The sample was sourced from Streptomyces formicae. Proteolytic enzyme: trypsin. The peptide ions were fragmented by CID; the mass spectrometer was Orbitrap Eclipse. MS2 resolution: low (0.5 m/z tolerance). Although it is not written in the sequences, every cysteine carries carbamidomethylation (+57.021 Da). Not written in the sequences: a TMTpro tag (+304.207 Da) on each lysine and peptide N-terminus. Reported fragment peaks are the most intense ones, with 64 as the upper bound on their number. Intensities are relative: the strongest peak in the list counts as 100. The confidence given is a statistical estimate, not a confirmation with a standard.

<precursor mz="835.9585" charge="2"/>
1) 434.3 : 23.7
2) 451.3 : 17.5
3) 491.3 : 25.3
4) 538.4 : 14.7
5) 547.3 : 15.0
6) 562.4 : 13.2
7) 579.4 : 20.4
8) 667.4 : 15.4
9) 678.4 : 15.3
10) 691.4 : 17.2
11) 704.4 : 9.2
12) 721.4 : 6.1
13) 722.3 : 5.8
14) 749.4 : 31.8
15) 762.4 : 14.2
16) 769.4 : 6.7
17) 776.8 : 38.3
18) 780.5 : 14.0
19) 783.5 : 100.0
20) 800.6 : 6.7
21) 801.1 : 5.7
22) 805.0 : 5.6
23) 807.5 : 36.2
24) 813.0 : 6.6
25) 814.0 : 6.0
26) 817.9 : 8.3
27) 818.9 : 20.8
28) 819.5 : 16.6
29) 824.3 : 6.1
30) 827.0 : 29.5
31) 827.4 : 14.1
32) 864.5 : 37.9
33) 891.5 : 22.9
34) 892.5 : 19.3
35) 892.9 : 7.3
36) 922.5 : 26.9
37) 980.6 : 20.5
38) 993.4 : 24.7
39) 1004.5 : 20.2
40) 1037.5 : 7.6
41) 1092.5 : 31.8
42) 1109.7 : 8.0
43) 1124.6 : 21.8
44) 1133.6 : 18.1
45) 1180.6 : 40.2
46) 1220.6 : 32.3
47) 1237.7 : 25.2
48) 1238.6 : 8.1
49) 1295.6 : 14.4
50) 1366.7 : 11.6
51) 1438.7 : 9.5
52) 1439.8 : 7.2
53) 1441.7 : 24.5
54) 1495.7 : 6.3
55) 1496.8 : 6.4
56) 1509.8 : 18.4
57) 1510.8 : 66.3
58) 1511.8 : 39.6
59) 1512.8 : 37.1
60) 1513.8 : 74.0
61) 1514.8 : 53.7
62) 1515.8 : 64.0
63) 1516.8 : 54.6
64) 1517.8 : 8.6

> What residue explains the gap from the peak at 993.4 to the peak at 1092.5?
The gap amounts to 99.1; the matching residue is valine (V) at residue mass 99.1.

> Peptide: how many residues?
Peptide length = 9 residues.

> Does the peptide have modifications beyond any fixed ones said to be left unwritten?
The answer is no.

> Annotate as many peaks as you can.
{"434.3": "b1 or y1-17", "451.3": "y1", "547.3": "b2", "562.4": "y2-17", "579.4": "y2", "678.4": "y3", "721.4": "a4", "749.4": "b4", "807.5": "y4", "827.0": "parent-18^2", "864.5": "b5", "922.5": "y5", "993.4": "b6", "1037.5": "y6", "1092.5": "b7", "1124.6": "y7", "1220.6": "b8", "1237.7": "y8", "1238.6": "y8 iso1"}

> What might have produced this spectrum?
1) ELSDDEVQK (firm)